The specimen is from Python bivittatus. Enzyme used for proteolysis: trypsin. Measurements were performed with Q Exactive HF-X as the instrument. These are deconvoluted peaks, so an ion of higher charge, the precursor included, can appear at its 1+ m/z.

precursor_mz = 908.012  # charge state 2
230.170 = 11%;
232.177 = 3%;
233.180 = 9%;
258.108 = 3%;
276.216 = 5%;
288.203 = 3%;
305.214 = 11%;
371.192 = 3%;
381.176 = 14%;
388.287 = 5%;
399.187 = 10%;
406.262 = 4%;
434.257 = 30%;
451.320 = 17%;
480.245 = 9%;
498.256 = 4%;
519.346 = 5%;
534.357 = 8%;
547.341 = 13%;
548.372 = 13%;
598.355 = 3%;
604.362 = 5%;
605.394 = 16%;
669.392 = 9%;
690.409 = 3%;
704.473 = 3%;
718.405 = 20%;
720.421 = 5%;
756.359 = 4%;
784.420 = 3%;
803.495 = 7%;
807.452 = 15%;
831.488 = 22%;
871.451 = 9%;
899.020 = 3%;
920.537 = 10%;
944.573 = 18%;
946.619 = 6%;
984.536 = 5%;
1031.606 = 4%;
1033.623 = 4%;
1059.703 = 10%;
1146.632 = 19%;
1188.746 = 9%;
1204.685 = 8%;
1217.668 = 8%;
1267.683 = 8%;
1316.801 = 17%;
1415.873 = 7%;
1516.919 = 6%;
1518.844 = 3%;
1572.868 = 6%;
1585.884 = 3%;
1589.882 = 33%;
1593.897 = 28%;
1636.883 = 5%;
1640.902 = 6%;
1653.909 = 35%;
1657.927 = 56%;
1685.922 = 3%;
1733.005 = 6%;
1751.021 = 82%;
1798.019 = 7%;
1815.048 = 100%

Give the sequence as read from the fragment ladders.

Precursor at m/z 908.012 and 2+, hence neutral mass 1814.009 Da.

Stepping through the y ions from the C-terminus, beginning from water plus a proton (19.018):
y1 451.320: +432.302 = K(+304.21)
y2 598.355: +147.035 = M(+15.99)
y3 669.392: +71.037 = A
y4 784.420: +115.028 = D
y5 871.451: +87.031 = S
y6 984.536: +113.085 = L/I
Last y -> MH+ (whole peptide): 830.48 = a gap that this step does not resolve

b ions: N-terminus first, starting mass one proton (1.007):
b1 434.257: +433.250 = E with the terminal +304.21
b2 547.341: +113.084 = L/I
b3 604.362: +57.021 = G
b4 718.405: +114.043 = N
b5 831.488: +113.083 = L/I
b6 944.573: +113.085 = L/I
b7 1031.606: +87.033 = S
b8 1146.632: +115.026 = D
b9 1217.668: +71.036 = A
The whole peptide (MH+ - H2O) lies 579.34 above the last b ion, matching a gap that could be K(+304.21) + M(+15.99)

This spectrum was matched to (tmtpro)-EIGNIISDAM(ox)K(tmtpro), which has a computed mass of 1814.010 Da. Note that the steps do not separate L from I.

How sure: 99%
Peak labels:
tag ion: 305.214
a(1): 406.262
b(1): 434.257
y(1): 451.320
a(2): 519.346
y(2)-CH4SO: 534.357
b(2): 547.341
y(2): 598.355
b(3): 604.362
y(3)-CH4SO: 605.394
y(3): 669.392
a(4): 690.409
b(4): 718.405
y(4)-CH4SO: 720.421
y(4): 784.420
a(5): 803.495
y(5)-CH4SO: 807.452
b(5): 831.488
y(5): 871.451
y(6)-CH4SO: 920.537
b(6): 944.573
y(6): 984.536
b(7): 1031.606
y(7)-CH4SO: 1033.623
b(8): 1146.632
y(9)-CH4SO: 1204.685
b(9): 1217.668